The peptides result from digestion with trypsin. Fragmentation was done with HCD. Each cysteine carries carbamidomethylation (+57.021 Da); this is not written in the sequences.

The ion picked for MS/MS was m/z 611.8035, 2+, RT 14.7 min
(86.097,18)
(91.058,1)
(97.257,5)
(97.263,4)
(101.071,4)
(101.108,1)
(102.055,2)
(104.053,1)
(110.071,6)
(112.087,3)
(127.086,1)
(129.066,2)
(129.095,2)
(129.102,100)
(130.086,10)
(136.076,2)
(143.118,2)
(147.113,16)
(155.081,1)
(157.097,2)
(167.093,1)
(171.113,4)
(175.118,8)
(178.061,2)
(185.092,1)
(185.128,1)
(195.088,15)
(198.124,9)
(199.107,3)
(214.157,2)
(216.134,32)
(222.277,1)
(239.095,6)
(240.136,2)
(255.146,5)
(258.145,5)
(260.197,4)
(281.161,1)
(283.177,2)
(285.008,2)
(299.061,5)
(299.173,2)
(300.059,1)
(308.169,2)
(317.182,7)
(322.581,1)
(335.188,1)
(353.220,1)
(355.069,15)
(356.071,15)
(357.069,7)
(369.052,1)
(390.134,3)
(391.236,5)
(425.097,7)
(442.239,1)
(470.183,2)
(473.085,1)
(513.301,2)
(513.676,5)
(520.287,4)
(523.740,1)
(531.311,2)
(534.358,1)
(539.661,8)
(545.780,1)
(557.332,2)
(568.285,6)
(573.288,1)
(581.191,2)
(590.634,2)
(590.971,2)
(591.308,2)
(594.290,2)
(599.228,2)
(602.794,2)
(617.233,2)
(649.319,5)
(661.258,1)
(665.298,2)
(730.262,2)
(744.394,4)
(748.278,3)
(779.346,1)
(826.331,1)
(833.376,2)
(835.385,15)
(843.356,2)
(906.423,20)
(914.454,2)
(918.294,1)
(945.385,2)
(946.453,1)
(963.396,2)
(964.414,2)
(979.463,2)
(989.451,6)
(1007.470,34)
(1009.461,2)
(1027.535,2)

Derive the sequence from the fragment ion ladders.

For the precursor at m/z 611.8035 in charge state 2+, the neutral mass is 1221.592 Da.

y ladder, starting at 19.018 for water plus a proton, read from the C-terminus:
y1 147.113: +128.095 = K
y2 260.197: +113.084 = L/I
y3 391.236: +131.039 = M
y5 649.319: +258.083 = perhaps E + E
y? 835.385: +186.066 = a gap (could be W, or A + D, or E + G, in either order)
y? 906.423: +71.038 = A
y? 1007.470: +101.047 = T
From the final y ion to the whole peptide (MH+): 215.13 = a gap (could be K + S, in either order)

We read the b series from the N-terminus, starting from a proton (1.007):
b2 216.134: +215.127 = a gap (could be K + S, in either order)
b3 317.182: +101.048 = T

These steps get as far as {215.127}TA{186.066}{258.083}MLK, leaving the gaps open. Read L as L or I.

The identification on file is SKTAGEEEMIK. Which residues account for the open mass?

215.127 Da is SK, whose residues add up to 215.127.
186.066 Da is GE, whose residues add up to 186.064.
258.083 Da is EE, whose residues add up to 258.085.
Calculated mass 1221.591 Da; observed 1221.592 Da.

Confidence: 0.99
Annotated peaks:
147.113,y1
260.197,y2
391.236,y3
649.319,y5
835.385,y7
906.423,y8
1007.470,y9
568.285,y10 2+
216.134,b2
317.182,b3
129.102,y1-H2O
130.086,y1-NH3
989.451,y9-H2O
198.124,b2-H2O
199.107,b2-NH3
299.173,b3-H2O
602.794,precursor-H2O 2+
390.134,internal EEM
86.097,L/I immonium
101.108,K immonium
102.055,E immonium
104.053,M immonium